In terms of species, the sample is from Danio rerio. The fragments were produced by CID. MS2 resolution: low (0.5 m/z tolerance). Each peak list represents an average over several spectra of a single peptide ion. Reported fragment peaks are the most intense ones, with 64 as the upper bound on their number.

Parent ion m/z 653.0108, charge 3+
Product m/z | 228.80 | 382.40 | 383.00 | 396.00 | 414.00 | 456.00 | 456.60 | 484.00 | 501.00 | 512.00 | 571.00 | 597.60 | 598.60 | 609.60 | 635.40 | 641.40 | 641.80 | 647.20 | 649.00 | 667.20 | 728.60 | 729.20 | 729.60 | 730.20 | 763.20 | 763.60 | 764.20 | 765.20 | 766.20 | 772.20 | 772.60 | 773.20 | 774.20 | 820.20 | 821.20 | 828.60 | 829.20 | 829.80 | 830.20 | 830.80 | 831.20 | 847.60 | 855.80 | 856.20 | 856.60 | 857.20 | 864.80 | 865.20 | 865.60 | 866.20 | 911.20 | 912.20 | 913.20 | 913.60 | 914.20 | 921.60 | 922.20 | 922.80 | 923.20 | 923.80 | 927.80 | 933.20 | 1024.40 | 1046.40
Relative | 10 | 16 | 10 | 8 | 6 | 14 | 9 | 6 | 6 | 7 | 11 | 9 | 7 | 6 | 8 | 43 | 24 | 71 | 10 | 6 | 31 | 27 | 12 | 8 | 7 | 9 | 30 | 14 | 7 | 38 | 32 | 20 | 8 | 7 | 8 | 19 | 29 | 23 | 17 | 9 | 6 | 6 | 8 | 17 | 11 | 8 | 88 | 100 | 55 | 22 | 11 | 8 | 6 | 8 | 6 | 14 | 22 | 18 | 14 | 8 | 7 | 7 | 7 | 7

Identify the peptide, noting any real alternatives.
1. LDANSFDAVIFPGGHGIVK: 99%

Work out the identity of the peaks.
383.00 is y8++; 414.00 is b4; 456.60 is y9++; 647.20 is parent-H2O+++; 667.20 is y7; 728.60 is y14++; 772.20 is y15++; 829.80 is y16++; 856.60 is b17++; 865.20 is y17++; 922.80 is y18++; 1024.40 is y10; 1046.40 is b10

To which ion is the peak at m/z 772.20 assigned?
That's y15++ at m/z 772.20, in other words the last 15 residues (SFDAVIFPGGHGIVK), charge 2+.